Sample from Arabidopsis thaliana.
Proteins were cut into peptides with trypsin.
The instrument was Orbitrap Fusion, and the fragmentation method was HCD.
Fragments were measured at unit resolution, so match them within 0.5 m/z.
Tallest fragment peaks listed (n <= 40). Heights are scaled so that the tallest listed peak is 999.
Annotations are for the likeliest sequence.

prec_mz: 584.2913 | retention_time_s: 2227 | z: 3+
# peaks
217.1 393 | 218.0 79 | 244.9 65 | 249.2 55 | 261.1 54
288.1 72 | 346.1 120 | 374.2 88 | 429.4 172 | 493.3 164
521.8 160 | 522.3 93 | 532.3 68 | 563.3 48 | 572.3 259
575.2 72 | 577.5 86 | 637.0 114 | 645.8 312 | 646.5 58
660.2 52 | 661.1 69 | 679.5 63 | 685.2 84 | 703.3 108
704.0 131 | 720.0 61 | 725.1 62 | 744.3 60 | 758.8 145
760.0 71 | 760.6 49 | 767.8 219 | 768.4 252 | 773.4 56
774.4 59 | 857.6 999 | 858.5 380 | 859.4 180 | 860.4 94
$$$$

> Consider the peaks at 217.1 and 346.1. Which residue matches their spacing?
The gap comes to 129.0. The residue that fits is glutamate (E), residue mass 129.0.

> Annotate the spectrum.
288.1 = y2 +LR, 575.2 = y5 +STV, 857.6 = y8 +PGQ, 429.4 = y8++, 493.3 = y9++ +K, 521.8 = y10++ +G, 572.3 = y11++ +T, 645.8 = y12++ +F, 768.4 = y14++ +ED, 217.1 = b2 +SE, 346.1 = b3 +E, 685.2 = y6-H2O, 563.3 = y11-H2O++, 637.0 = y12-H2O++, 758.8 = y14-H2O++, 703.3 = y6 or y13++, 858.5 = y8 isotope

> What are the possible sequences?
SEEDFTGKPGQSTVLR
Conf.: 99%

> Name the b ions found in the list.
b2 and b3.

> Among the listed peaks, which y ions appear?
y2, y5, y8, y9, y10, y11, y12 and y14.

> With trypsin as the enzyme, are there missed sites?
Zero.

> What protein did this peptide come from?
Leucine aminopeptidase 1 (LAP1, P30184), residues 73 to 88; it is shared, with other genes numbering 1.